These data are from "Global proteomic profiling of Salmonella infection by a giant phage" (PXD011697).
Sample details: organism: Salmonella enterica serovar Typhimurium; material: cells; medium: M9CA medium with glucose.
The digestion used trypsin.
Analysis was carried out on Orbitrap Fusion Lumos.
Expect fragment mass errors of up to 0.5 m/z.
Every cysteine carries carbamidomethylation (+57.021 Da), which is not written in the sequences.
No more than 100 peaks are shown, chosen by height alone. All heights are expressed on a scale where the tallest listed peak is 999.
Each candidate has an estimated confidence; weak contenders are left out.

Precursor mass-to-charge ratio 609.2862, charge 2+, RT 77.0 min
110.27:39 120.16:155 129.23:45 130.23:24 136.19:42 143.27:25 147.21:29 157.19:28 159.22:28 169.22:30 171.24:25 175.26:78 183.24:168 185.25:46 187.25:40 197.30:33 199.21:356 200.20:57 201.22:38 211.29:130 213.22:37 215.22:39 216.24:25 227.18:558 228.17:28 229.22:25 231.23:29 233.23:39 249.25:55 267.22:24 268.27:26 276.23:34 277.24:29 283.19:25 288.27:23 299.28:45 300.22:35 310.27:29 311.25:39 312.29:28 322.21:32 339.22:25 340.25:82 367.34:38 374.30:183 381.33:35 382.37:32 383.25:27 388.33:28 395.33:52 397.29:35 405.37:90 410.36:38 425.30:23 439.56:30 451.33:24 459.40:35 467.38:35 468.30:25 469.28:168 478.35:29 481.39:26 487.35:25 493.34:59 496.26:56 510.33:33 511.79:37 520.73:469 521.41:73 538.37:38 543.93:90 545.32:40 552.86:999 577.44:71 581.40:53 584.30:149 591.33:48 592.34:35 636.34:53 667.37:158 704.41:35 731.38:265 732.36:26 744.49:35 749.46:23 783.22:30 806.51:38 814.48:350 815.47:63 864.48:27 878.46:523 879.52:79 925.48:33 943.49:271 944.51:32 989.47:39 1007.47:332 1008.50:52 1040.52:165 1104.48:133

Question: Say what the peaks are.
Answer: immonium F at 120.16 | y1-H2O at 157.19 | y1 at 175.26 | a2 at 183.24 | b2 at 211.29 | b3 at 340.25 | y3 at 469.28 | b4 at 487.35 | y8-H2O(2+) at 543.93 | y8(2+) at 552.86 | y4 at 584.30 | y5 at 731.38 | y5 iso1 at 732.36 | b6 at 749.46 | y6 at 878.46 | y6 iso1 at 879.52 | y7-H2O at 989.47 | y7 at 1007.47 | y7 iso1 at 1008.50 | y8 at 1104.48

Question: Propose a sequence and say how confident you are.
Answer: IPEFFDFM[Oxidation]R
Certainty: very high